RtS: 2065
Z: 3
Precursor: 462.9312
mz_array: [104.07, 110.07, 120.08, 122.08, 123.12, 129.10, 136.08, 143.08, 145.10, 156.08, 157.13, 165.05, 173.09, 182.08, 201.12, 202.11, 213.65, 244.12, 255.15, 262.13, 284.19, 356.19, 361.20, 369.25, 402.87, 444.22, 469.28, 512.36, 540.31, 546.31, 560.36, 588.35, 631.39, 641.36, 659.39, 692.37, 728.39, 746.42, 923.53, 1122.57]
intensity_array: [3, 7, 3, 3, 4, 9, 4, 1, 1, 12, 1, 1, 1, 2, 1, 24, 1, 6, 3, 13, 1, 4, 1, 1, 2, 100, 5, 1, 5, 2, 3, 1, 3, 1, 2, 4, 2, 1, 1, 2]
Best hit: KKSMIASTAITVH
Posterior probability: 0.99
Mods: none
Molecular formula: C60H107N17O18S
Theoretical neutral mass: 1385.7701 Da
Mass error: +1.2 ppm
Backbone bonds with an ion: 9 of 12
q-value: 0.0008
Measured neutral mass: 1385.772 Da
Identified fragments:
110.07  H immonium
129.10  b2 2+
156.08  y1
255.15  y2
356.19  y3
469.28  y4
540.31  y5
560.36  a5
588.35  b5
631.39  a6
641.36  y6
659.39  b6
728.39  y7
746.42  b7

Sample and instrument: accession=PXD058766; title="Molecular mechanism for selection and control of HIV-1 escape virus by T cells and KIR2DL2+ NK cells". Species in the dataset: Homo sapiens and Human immunodeficiency virus 1. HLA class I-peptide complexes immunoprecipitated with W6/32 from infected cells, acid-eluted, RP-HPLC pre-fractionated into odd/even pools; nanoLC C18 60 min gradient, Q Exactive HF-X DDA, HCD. Recorded for this sample: strain: CD4.221-C*12:02; material: B lymphoblastoid cells; treatment: HIV-1 NL4-3 PolV472A infection; genotype: virus Pol V472A mutant; time: 3 days post infection; extract: HLA class I peptides (W6/32 immunoprecipitation); fraction: odd fraction pool. Measurement was carried out with no protease digestion.